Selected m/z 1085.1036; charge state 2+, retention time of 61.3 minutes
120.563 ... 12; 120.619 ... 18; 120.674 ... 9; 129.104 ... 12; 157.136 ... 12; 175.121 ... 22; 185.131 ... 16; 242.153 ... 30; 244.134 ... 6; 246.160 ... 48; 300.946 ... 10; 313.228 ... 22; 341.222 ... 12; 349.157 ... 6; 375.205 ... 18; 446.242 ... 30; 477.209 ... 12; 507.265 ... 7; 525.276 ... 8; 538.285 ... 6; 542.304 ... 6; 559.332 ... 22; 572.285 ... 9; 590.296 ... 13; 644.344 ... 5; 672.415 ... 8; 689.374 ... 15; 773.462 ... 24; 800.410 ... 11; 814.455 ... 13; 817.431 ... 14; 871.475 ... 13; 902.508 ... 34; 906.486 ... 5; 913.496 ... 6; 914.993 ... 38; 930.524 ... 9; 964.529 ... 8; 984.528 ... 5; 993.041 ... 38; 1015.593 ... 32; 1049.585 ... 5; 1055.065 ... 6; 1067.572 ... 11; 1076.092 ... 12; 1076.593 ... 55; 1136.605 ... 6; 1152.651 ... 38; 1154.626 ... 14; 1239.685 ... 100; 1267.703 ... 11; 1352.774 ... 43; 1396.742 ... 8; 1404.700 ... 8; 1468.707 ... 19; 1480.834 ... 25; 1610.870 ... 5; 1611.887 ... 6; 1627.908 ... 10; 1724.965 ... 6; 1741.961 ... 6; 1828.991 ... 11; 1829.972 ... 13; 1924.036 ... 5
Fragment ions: 175.121 (y1 +R) | 246.160 (y2 +A) | 375.205 (y3 +E) | 446.242 (y4 +A) | 559.332 (y5 +L) | 672.415 (y6 +L) | 773.462 (y7 +T) | 902.508 (y8 +E) | 1015.593 (y9 +L) | 1152.651 (y10 +H) | 1239.685 (y11 +S) | 1352.774 (y12 +I) | 1480.834 (y13 +Q) | 1627.908 (y14 +F) | 814.455 (y14^2+) | 1741.961 (y15 +N) | 871.475 (y15^2+) | 1828.991 (y16 +S) | 914.993 (y16^2+) | 964.529 (y17^2+ +V) | 993.041 (y18^2+ +G) | 1049.585 (y19^2+ +I) | 185.131 (b2 +AI) | 242.153 (b3 +G) | 341.222 (b4 +V) | 542.304 (b6 +SN) | 689.374 (b7 +F) | 817.431 (b8 +Q) | 930.524 (b9 +I) | 1267.703 (b12 +SHL) | 1396.742 (b13 +E) | 1610.870 (b15 +TL) | 1924.036 (b18 +LAE) | 906.486 (y16-17^2+) | 984.528 (y18-17^2+) | 525.276 (b6-17) | 800.410 (b8-17) | 913.496 (b9-17) | 1136.605 (b11-18) | 157.136 (a2) | 313.228 (a4) | 1076.092 (precursor-18^2+) | 1076.593 (precursor-17^2+) | 244.134 (GVS internal) | 349.157 (SNF internal) | 1611.887 (b15 13C)
Putative peptide: AIGVSNFQISHLETLLAEAR - 0.99
PTMs: none | Formula: C96H157N27O30 | Monoisotopic mass: 2168.1590 Da | Error: +15.5 ppm | Intensity explained: 82% | Source protein: Aldo/keto reductase (pgoN, A0A1D2LJN4) | Residues whose order the peaks leave open: none

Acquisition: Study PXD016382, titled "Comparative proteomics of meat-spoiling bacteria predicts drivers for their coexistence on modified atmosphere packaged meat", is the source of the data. Conditions of this sample: material: bacterial cells; medium: meat simulation medium; time: exponential growth phase. Digestion of the proteins employed trypsin. Recorded with HCD fragmentation (instrument: Q Exactive HF-X).